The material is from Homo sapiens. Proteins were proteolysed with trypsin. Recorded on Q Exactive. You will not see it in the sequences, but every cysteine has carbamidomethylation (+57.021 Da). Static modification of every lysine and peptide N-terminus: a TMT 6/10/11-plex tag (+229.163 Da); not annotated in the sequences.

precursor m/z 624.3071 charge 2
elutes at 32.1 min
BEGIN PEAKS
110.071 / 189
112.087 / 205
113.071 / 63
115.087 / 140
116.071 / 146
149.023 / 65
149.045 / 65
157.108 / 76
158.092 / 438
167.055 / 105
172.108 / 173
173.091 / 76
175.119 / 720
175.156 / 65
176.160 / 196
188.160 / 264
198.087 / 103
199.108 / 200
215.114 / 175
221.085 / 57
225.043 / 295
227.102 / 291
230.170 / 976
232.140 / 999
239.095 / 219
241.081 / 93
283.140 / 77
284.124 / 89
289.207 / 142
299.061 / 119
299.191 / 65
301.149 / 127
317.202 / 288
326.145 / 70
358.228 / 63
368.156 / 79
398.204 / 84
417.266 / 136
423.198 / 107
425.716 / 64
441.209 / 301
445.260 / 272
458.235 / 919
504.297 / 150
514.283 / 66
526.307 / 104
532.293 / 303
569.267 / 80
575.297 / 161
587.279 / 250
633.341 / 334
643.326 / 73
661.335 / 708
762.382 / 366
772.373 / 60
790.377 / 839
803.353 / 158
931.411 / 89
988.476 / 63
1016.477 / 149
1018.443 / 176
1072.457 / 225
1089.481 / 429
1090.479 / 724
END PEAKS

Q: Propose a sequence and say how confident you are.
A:
  SQSEEPEGR | near certain

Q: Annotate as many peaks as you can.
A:
mz,ion
112.09,R-17 immonium
157.11,y1-18
158.09,y1-17
175.12,y1
199.11,int. EP-28
215.11,y2-17
227.10,int. EP
230.17,cleaved tag
232.14,y2
284.12,int. PEG
289.21,a1
317.20,b1
417.27,a2
441.21,y4-17
445.26,b2
458.24,y4
504.30,a3
514.28,b3-18
532.29,b3
569.27,y5-18
587.28,y5
633.34,a4
643.33,b4-18
661.34,b4
762.38,a5
772.37,b5-18
790.38,b5
803.35,y7
931.41,y8
988.48,a7
1016.48,b7

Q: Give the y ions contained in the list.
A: y1, y2, y4, y5, y7 and y8.